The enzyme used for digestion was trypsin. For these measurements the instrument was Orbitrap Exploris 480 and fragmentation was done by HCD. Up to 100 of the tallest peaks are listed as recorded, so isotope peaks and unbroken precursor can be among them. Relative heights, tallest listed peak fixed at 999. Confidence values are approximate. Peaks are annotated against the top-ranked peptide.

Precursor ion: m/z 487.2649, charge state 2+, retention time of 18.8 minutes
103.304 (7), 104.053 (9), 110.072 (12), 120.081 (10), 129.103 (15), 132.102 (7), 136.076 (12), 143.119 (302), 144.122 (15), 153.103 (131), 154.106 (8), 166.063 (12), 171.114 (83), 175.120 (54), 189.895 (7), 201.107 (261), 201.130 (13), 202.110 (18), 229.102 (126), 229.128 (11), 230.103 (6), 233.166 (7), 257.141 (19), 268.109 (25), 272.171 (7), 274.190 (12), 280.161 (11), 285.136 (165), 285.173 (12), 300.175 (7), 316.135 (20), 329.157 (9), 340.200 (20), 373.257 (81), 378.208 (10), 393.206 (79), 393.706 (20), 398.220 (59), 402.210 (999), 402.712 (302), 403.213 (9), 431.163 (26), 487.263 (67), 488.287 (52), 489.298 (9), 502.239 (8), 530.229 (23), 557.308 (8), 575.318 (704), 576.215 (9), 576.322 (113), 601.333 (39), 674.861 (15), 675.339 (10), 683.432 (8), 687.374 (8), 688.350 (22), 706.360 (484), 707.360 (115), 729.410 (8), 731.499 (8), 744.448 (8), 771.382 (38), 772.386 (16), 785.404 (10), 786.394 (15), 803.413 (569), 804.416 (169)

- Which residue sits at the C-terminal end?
  Residue: arginine (R).

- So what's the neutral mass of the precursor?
  972.515 Da, which is the difference m/z − 1.00728 multiplied by 2.

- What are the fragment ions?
  immonium M (104.053), a_2 (143.119), a_2 13C (144.122), b_2-H2O (153.103), b_2-H2O 13C (154.106), b_2 (171.114), y_1 (175.120), int(PM-CO) (201.107), int(PM-CO) 13C (202.110), int(PM) (229.102), int(PM) 13C (230.103), y_2 (274.190), int(PMS) (316.135), y_3 (373.257), y_7-H2O^2 (393.206), y_7-H2O^2 13C (393.706), y_7^2 (402.210), y_7^2 13C (402.712), y_7^2 13C2 (403.213), int(PMSD) (431.163), prec^2 (487.263), int(PMSDV) (530.229), y_5-H2O (557.308), y_5 (575.318), y_5 13C (576.322), y_6-H2O (688.350), y_6 (706.360), y_6 13C (707.360), y_7-H2O (785.404), y_7-NH3 (786.394), y_7 (803.413), y_7 13C (804.416)

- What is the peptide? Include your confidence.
  AVPMSDVVR
ID confidence: confident, 99%
Alternative assignments: none found